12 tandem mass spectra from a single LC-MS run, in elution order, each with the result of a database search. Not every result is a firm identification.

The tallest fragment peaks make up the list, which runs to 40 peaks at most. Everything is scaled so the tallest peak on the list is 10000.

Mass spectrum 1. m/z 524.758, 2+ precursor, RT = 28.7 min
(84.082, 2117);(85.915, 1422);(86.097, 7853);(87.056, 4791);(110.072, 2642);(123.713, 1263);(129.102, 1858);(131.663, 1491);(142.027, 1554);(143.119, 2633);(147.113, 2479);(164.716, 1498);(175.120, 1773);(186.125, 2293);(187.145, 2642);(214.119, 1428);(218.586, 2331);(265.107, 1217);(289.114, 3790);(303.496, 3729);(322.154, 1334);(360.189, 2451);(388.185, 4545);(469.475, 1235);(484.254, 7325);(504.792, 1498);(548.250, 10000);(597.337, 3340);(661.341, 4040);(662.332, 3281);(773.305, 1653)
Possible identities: {"SSNVIPEM[+15.9949]R": 0.99}
Modified residues: oxidation on M8 | Formula: C42H73N13O16S | Calculated mass: 1047.5019 Da | Bond coverage: 5 of 8 | Order not fixed by the main ion series: S1-N3, P6-E7
Peak assignments:
ion	m/z
imm. L/I	86.10
imm. N	87.06
y1	175.12
b3	289.11
y2	322.15
a4	360.19
b4	388.19
y4-CH4SO	484.25
y4	548.25
y5-CH4SO	597.34
y5	661.34

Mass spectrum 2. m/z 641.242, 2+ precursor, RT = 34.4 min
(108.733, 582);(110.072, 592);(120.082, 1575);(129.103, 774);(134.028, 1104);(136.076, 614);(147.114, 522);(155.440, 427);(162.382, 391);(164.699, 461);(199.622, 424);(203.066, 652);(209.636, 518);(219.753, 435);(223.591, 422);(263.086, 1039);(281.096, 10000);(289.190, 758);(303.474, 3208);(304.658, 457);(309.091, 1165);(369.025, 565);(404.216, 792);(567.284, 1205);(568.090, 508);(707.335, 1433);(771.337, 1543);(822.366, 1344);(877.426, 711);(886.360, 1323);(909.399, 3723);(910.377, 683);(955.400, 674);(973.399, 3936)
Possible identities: {"C[+58.0055]FSDGM[+15.9949]YDAAK": 0.90}
Peak assignments:
ion	m/z
imm. F	120.08
y1-H2O	129.10
a1	134.03
imm. Y	136.08
y1	147.11
SD internal	203.07
a2	281.10
y3	289.19
b2	309.09
y4	404.22
y5	567.28
y7-CH4SO	707.34
y7	771.34
y8-CH4SO	822.37
y8	886.36
y9-CH4SO	909.40
y9-H2O	955.40
y9	973.40

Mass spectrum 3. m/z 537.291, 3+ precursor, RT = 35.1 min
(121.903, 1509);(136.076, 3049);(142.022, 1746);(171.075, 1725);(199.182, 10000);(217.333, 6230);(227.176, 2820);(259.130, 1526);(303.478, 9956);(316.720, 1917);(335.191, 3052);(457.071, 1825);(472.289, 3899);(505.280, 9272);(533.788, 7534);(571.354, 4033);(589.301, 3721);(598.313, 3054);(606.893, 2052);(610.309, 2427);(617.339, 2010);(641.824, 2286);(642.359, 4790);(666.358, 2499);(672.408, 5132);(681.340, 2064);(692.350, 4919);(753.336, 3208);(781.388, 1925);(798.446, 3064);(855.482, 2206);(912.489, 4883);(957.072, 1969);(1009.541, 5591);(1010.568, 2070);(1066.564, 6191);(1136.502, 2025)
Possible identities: {"LLTSEGPGGGVHGISTK": 0.99}
Modified residues: none | Formula: C69H116N20O24 | Calculated mass: 1608.8471 Da | Bond coverage: 10 of 16 | Order not fixed by the main ion series: G10-V11, H12-I14, S15-K17
Peak assignments:
ion	m/z
a2	199.18
b2	227.18
y3	335.19
y11++	505.28
y12++	533.79
y13-H2O++	589.30
y13++	598.31
y14++	641.82
y6	642.36
y15++	692.35
y8	798.45
y9	855.48
y10	912.49
y11	1009.54
y12	1066.56

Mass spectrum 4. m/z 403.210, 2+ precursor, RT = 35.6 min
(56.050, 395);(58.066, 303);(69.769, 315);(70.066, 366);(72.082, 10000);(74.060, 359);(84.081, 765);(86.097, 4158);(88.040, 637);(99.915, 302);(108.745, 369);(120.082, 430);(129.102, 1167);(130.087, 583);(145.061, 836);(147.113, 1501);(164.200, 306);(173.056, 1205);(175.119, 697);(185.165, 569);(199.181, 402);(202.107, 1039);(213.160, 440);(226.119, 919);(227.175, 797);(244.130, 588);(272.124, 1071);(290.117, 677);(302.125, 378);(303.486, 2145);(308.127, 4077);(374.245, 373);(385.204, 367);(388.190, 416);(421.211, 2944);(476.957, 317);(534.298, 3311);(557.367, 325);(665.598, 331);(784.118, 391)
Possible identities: {"DGVILC[+58.0055]K": 0.90}
Peak assignments:
ion	m/z
imm. V	72.08
imm. K-NH3	84.08
imm. L/I	86.10
a1	88.04
y1-H2O	129.10
y1-NH3	130.09
a2	145.06
y1	147.11
b2	173.06
VI-CO internal	185.17
IL-CO internal	199.18
VI internal	213.16
IL internal	227.18
a3	244.13
b3	272.12
y2-H2O	290.12
y2	308.13
b4	385.20
ILC[+58.0055] internal	388.19
y3	421.21
y4	534.30

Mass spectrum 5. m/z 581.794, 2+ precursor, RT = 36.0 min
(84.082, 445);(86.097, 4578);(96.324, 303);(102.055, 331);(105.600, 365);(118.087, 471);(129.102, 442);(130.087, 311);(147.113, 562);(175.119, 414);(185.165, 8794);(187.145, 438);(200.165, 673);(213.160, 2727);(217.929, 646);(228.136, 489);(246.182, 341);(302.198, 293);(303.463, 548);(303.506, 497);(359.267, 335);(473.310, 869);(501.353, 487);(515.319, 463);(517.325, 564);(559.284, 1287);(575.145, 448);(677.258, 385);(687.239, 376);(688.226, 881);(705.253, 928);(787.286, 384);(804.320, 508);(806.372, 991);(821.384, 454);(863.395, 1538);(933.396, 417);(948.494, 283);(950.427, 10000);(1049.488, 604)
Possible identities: {"LVSGGC[+58.0055]DNLVK": 0.90}
Peak assignments:
ion	m/z
imm. K-NH3	84.08
imm. L/I	86.10
y1-H2O	129.10
y1-NH3	130.09
y1	147.11
a2	185.17
b2	213.16
NL internal	228.14
y2	246.18
y3	359.27
y4	473.31
b8	804.32
y7	806.37
y8	863.40
y9-NH3	933.40
y9	950.43
y10	1049.49

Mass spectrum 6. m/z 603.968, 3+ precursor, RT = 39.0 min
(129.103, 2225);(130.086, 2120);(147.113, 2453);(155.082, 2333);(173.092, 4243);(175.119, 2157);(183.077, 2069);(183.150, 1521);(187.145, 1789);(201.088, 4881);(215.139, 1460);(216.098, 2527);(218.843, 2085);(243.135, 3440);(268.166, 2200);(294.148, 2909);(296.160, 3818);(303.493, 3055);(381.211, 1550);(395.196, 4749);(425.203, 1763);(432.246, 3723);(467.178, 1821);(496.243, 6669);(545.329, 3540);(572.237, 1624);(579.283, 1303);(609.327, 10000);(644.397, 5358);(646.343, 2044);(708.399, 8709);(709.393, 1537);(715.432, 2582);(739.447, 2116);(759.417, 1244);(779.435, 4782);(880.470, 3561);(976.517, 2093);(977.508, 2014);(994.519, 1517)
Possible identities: {"EALESANTNTAVLTTM[+15.9949]K": 0.99}
Modified residues: oxidation on M16 | Formula: C74H128N20O30S | Calculated mass: 1808.8826 Da | Bond coverage: 10 of 16 | Order not fixed by the main ion series: E1-A2, L3-T8
Peak assignments:
ion	m/z
y1-H2O	129.10
y1-NH3	130.09
y1	147.11
a2	173.09
b2-H2O	183.08
LT-CO internal	187.15
b2	201.09
LT internal	215.14
NT internal	216.10
LE internal	243.14
y2	294.15
b3-H2O	296.16
y7-H2O++	381.21
y3	395.20
b4-H2O	425.20
y4-CH4SO	432.25
y4	496.24
y5-CH4SO	545.33
y5	609.33
y6-CH4SO	644.40
y6	708.40
y7-CH4SO	715.43
y7	779.44
y8	880.47
y9-H2O	976.52
y9-NH3	977.51
y9	994.52

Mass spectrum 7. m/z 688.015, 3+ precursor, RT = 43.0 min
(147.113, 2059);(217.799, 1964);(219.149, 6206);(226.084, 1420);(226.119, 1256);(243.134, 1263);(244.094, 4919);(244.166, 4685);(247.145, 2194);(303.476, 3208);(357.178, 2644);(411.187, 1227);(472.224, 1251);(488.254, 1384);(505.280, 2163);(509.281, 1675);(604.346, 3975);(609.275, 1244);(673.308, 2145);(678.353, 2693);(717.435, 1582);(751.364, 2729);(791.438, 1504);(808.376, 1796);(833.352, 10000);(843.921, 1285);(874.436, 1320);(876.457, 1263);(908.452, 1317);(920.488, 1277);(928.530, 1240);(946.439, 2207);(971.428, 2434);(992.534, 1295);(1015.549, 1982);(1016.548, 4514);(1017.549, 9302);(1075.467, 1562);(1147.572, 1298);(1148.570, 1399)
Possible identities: {"VFEGHTHYVM[+15.9949]QIVFNPK": 0.99}
Modified residues: oxidation on M10 | Formula: C96H140N24O25S | Calculated mass: 2061.0142 Da | Bond coverage: 11 of 16 | Order not fixed by the main ion series: V1-F2, G4-H7, F14-N15
Peak assignments:
ion	m/z
y1	147.11
a2	219.15
y2	244.17
b2	247.15
y4-NH3	488.25
y4	505.28
y5	604.35
b10++	609.28
b11++	673.31
y6	717.44
b7	808.38
y14++	843.92
y15++	908.45
y8-CH4SO	928.53
b8	971.43
y8	992.53

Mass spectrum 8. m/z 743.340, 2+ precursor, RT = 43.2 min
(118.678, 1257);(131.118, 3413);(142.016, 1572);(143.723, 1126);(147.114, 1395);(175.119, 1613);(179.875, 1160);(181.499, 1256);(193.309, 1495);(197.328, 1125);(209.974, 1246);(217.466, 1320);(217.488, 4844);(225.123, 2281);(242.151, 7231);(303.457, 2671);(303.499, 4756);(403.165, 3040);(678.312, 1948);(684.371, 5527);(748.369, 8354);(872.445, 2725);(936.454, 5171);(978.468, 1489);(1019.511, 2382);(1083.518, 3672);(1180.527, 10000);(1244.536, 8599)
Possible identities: {"IQC[+58.0055]FSTPSEM[+15.9949]LR": 0.90}
Peak assignments:
ion	m/z
y1	175.12
b2-NH3	225.12
b2	242.15
b3	403.17
y6-CH4SO	684.37
y6	748.37
y8-CH4SO	872.45
y8	936.45
y9	1083.52
y10-CH4SO	1180.53
y10	1244.54

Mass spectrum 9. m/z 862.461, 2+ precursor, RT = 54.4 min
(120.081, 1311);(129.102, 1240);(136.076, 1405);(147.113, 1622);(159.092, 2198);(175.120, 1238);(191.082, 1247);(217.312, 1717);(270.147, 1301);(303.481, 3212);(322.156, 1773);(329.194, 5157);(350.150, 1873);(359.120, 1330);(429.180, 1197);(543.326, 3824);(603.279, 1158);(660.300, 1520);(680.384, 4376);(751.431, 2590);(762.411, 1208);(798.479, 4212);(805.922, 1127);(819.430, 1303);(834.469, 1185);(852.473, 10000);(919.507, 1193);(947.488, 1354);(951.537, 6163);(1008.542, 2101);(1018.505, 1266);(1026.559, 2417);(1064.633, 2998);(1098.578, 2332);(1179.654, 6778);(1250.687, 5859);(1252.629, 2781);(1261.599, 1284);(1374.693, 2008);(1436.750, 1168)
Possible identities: {"ISSWADLVTAHTLPGR": 0.99}
Modified residues: none | Formula: C77H122N22O23 | Calculated mass: 1722.9053 Da | Bond coverage: 12 of 15 | Order not fixed by the main ion series: S3-W4, T12-L13, P14-G15
Peak assignments:
ion	m/z
imm. W	159.09
y1	175.12
b3-H2O	270.15
y3	329.19
y5	543.33
b6	660.30
y6	680.38
y7	751.43
y14++	762.41
y15++	805.92
y8-H2O	834.47
y8	852.47
y9	951.54
y10	1064.63
y11	1179.65
y12	1250.69

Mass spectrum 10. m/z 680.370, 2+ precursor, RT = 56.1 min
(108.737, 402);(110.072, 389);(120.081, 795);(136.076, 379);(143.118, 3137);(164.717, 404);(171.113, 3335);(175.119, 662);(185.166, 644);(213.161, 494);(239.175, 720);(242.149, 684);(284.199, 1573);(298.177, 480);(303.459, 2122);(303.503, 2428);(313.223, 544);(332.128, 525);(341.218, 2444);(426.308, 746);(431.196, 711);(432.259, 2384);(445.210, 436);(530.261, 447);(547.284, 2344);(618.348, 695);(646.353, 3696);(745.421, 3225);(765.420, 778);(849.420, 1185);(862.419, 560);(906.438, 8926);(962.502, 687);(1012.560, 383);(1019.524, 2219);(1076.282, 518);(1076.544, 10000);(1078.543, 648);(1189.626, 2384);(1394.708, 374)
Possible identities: {"AVIGLC[+58.0055]VVDASVR": 0.90}
Peak assignments:
ion	m/z
a2	143.12
b2	171.11
y1	175.12
VI-CO internal	185.17
VI internal	213.16
b3	284.20
a4	313.22
GLC[+58.0055] internal	332.13
b4	341.22
GLC[+58.0055]V internal	431.20
y4	432.26
y8-NH3++	445.21
y5-NH3	530.26
y5	547.28
y6	646.35
y7	745.42
y8	906.44
y9	1019.52
y10	1076.54
y11	1189.63

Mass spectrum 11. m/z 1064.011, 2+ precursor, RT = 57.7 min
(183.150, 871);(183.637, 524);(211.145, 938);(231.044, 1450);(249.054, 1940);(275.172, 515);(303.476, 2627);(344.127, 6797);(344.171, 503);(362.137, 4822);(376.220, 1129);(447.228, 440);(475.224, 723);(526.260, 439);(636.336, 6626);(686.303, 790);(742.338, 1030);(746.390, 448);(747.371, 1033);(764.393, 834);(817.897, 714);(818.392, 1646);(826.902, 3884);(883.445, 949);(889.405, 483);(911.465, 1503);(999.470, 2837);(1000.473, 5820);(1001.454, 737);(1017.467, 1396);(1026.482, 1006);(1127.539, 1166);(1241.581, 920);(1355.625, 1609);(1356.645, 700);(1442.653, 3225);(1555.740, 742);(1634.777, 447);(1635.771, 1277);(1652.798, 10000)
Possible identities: {"C[+58.0055]SILPLSNNTDFQPYTQK": 0.90}
Peak assignments:
ion	m/z
LP-CO internal	183.15
LP internal	211.15
b2-H2O	231.04
b2	249.05
y2	275.17
b3-H2O	344.13
b3	362.14
y3	376.22
a4	447.23
b4	475.22
PLSNN internal	526.26
y5	636.34
y6-H2O	746.39
y6-NH3	747.37
y6	764.39
y14-H2O++	817.90
y14-NH3++	818.39
y14++	826.90
y15++	883.45
y7	911.47
b9	1000.47
y8	1026.48
y9	1127.54
y10	1241.58
y11	1355.63
y12	1442.65
y13	1555.74
y14-H2O	1634.78
y14-NH3	1635.77
y14	1652.80

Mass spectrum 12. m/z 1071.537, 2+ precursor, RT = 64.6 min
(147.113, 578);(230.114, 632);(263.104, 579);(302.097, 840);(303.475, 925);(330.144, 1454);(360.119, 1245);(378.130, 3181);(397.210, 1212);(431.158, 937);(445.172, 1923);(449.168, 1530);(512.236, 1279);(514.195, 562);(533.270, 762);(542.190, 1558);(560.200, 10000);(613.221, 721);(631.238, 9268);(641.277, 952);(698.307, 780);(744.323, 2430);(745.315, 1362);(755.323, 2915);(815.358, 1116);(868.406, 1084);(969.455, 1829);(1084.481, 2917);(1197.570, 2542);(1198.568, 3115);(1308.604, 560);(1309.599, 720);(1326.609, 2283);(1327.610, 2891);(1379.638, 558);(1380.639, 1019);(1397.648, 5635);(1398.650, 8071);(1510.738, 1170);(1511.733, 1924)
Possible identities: {"ADLYAELDYLTEVIGQNSK": 0.60}
Peak assignments:
ion	m/z
y1	147.11
y5	533.27
b12-H2O	1379.64
b12	1397.65
b12 isotope	1398.65

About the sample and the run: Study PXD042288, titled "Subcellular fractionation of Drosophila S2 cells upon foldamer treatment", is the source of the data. The sample derives from Drosophila melanogaster. Recorded for this sample: material: cultured cells; medium: Schneider's Drosophila medium; time: 48 h. Proteins were subjected to digestion with trypsin. Acquisition details: instrument Q Exactive HF, fragmentation HCD.